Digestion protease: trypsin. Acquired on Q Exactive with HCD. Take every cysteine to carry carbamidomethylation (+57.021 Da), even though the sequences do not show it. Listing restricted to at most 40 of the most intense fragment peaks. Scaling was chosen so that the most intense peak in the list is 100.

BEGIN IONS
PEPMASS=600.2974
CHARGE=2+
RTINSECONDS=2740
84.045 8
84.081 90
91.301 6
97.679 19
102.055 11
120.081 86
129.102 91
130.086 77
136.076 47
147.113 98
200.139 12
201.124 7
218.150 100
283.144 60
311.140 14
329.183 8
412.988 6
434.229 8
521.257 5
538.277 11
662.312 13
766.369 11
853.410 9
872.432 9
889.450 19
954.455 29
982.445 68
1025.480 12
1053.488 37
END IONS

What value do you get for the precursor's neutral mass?
The expression (m/z − 1.00728) × 2 evaluates to 1198.580 Da.

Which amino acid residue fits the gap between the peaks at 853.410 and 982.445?
A difference of 129.035 is observed; it matches glutamate (E), residue mass 129.043.

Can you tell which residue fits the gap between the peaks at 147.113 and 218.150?
Spacing 71.037 -> alanine (A), residue mass 71.037.

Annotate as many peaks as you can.
84.045 -> Imm-E-H2O; 84.081 -> Imm-K-NH3; 102.055 -> Imm-E; 120.081 -> Imm-F; 129.102 -> y1-H2O; 130.086 -> y1-NH3; 136.076 -> Imm-Y; 147.113 -> y1; 200.139 -> y2-H2O; 201.124 -> y2-NH3; 218.150 -> y2; 283.144 -> a2; 311.140 -> b2; 329.183 -> y3-H2O; 434.229 -> y4; 521.257 -> b4-NH3; 538.277 -> b4; 662.312 -> y6; 766.369 -> b6; 853.410 -> b7; 872.432 -> y8-NH3; 889.450 -> y8; 954.455 -> a8; 982.445 -> b8; 1053.488 -> b9

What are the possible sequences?
FYARPMSEAK [0.99]